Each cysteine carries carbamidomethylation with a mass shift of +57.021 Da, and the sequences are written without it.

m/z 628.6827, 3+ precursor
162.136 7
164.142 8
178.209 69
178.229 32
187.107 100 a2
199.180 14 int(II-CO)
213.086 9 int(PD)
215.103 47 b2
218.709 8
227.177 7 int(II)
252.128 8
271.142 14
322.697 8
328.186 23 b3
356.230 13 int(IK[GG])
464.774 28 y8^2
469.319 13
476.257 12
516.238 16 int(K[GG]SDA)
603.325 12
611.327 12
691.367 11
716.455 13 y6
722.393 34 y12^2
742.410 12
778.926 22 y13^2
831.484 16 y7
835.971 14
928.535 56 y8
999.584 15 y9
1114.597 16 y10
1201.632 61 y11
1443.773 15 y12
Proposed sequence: DVIIK[GG]SDAPDTLLLEK
Conf.: high, 99%
Share of listed intensity explained: 68%
Cleavages seen: 9 of 15
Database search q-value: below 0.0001
Source protein: Geranylgeranyl transferase type-2 subunit beta (RABGGTB, P53611)
Residues whose order the peaks leave open: D1-V2, T11-K16

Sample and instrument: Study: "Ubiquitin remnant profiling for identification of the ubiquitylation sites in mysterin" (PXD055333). The sample under study is from Homo sapiens. The sample: strain: HEK293T; material: cells; extract: K-ε-GG ubiquitin remnant peptide enrichment. Cleaved with trypsin. MS/MS on Orbitrap Fusion Lumos, fragmentation by HCD.